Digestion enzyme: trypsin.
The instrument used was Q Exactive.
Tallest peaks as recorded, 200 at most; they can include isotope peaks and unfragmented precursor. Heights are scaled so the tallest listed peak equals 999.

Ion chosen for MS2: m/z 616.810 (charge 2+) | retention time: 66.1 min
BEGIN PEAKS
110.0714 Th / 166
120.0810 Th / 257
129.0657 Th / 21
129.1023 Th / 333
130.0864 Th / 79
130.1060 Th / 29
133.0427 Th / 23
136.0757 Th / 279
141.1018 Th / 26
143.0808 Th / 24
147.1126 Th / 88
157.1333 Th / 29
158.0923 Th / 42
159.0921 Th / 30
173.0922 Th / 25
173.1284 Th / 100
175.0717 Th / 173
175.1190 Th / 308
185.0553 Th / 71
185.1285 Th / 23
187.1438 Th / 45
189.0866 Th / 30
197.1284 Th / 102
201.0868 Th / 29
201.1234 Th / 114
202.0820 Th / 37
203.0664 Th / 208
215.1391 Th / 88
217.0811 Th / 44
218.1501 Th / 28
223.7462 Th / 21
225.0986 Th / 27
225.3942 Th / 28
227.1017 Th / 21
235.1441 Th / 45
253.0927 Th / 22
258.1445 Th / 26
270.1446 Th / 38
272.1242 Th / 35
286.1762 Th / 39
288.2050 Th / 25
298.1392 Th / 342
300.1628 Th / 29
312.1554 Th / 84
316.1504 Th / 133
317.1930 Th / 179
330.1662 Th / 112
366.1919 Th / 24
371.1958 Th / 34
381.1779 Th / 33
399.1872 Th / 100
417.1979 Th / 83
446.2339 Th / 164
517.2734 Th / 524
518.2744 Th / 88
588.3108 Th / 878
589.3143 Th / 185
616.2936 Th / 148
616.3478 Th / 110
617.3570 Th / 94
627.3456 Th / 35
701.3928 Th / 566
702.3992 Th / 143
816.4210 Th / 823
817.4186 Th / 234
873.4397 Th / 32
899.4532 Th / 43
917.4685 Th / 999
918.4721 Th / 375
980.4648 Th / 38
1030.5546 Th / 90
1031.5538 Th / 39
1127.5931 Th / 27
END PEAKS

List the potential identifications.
{"DSLTDLAAEAAR": 0.99}

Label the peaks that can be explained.
143.0808 = internal AA | 157.1333 = internal LA-28 | 158.0923 = y1-17 | 173.0922 = internal AE-28 | 173.1284 = internal SL-28 | 175.0717 = a2 | 175.1190 = y1 | 185.0553 = b2-18 | 185.1285 = internal LA | 187.1438 = internal LT-28 | 189.0866 = internal TD-28 | 197.1284 = internal LT-18 | 201.0868 = internal AE | 201.1234 = internal SL | 203.0664 = b2 | 215.1391 = internal LT | 217.0811 = internal TD | 272.1242 = internal AAE | 298.1392 = b3-18 | 312.1554 = internal LTD-18 | 316.1504 = b3 | 317.1930 = y3 | 330.1662 = internal LTD | 371.1958 = internal DLAA | 399.1872 = b4-18 | 417.1979 = b4 | 446.2339 = y4 | 517.2734 = y5 | 518.2744 = y5 iso1 | 588.3108 = y6 | 589.3143 = y6 iso1 | 701.3928 = y7 | 702.3992 = y7 iso1 | 816.4210 = y8 | 817.4186 = y8 iso1 | 899.4532 = y9-18 | 917.4685 = y9 | 918.4721 = y9 iso1 | 1030.5546 = y10 | 1031.5538 = y10 iso1

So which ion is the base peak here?
The peak at m/z 917.4685 comes from y9, that is, the last 9 residues (TDLAAEAAR), charge 1+.

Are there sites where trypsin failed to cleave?
No site was missed.

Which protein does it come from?
beta-ketoacyl-[acyl-carrier-protein] synthase III (LOC101249057, A0A3Q7GCR0), residues 144 to 155.